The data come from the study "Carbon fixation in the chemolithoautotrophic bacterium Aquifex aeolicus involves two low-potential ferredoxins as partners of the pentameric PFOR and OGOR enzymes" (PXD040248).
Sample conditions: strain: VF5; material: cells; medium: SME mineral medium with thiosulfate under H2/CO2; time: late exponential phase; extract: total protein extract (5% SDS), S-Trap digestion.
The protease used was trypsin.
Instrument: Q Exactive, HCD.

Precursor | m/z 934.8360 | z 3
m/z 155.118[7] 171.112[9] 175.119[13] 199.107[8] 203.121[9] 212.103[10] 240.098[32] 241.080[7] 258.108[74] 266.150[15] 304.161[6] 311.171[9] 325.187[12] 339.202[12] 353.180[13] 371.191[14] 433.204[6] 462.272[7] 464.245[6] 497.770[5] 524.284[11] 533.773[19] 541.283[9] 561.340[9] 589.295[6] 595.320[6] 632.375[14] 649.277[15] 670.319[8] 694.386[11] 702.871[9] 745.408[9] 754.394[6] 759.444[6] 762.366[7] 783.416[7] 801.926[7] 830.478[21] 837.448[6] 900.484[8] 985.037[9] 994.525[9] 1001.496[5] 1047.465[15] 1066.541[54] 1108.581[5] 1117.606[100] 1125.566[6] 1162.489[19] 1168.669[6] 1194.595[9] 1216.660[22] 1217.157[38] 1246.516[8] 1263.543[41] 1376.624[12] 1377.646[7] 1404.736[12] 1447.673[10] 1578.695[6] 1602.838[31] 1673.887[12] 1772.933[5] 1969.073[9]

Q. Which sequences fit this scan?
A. EQIPTPPAPVVAPTPLQPWIEQTHR
Chance of being right: 99%

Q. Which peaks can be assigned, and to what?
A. [(171.112, "int. VA"), (175.119, "y1"), (199.107, "int. PT"), (240.098, "b2-H2O"), (241.080, "b2-NH3"), (258.108, "b2"), (266.150, "int. PPA"), (339.202, "int. QIP"), (353.180, "b3-H2O"), (371.191, "b3"), (462.272, "int. PPAPV"), (533.773, "y8^2+"), (541.283, "y4"), (561.340, "int. PPAPVV"), (589.295, "y9-NH3^2+"), (670.319, "y5"), (702.871, "y11^2+"), (783.416, "y6"), (801.926, "y13^2+"), (837.448, "y14^2+"), (985.037, "y17^2+"), (1066.541, "y8"), (1117.606, "y20^2+"), (1194.595, "y9"), (1216.660, "y22^2+"), (1217.157, "y22^2+ isotope"), (1404.736, "y11"), (1602.838, "y13"), (1673.887, "y14"), (1772.933, "y15"), (1969.073, "y17")]
Probable second peptide in the scan: VMPNVNVAVGSGVMAITDNGNLSEEER (3+), giving y2 304.161, y3 433.204, y5 649.277, b7 754.394, y6 762.366, y9 1047.465, b12 1125.566, y10 1162.489, y11 1263.543, y12 1376.624, y13 1447.673, y14 1578.695